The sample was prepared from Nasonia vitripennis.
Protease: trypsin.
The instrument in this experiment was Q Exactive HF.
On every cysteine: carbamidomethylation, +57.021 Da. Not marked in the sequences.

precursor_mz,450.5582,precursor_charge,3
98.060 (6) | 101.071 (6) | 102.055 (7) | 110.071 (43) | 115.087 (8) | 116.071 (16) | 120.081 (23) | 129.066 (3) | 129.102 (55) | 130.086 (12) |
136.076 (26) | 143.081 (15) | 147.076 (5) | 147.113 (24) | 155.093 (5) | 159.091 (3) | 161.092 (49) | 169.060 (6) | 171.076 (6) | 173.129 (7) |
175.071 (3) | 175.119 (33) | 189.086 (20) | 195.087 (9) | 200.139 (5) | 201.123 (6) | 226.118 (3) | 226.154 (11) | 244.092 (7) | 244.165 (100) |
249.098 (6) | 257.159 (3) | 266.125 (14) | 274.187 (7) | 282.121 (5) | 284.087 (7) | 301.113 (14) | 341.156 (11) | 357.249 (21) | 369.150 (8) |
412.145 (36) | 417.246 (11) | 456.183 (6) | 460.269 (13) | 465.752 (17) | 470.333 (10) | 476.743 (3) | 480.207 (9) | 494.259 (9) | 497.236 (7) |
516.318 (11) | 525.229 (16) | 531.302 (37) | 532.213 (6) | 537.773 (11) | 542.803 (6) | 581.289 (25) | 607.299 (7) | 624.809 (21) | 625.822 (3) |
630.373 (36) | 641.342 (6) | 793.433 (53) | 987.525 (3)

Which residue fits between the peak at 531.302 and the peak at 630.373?
Difference 99.071, in line with valine (V) (residue mass 99.068).

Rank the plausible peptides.
TSSSGHYVAWVR
Confidence in the match: almost certain, 99%

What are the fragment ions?
immonium H	110.071
immonium Y	136.076
internal-SS-CO	147.076
immonium W	159.091
a2+	161.092
b2-H2O+	171.076
internal-SS	175.071
y1+	175.119
b2+	189.086
internal-GH	195.087
y2-NH3+	257.159
y2+	274.187
internal-SGH	282.121
internal-SSGH	369.150
y3+	460.269
y7++	465.752
y8++	494.259
y4+	531.302
y9++	537.773
y10++	581.289
y11++	624.809
y5+	630.373
y6+	793.433
y8+	987.525

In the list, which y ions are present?
y1, y2, y3, y4, y5, y6, y7, y8, y9, y10 and y11.

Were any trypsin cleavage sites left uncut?
Zero missed sites.

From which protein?
Ubiquitin carboxyl-terminal hydrolase (A0A7M7IR85), residues 429 to 440; it is shared, with other genes numbering 1.

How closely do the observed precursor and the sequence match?
By calculation the m/z is 450.5581, which means an error of +0.3 ppm.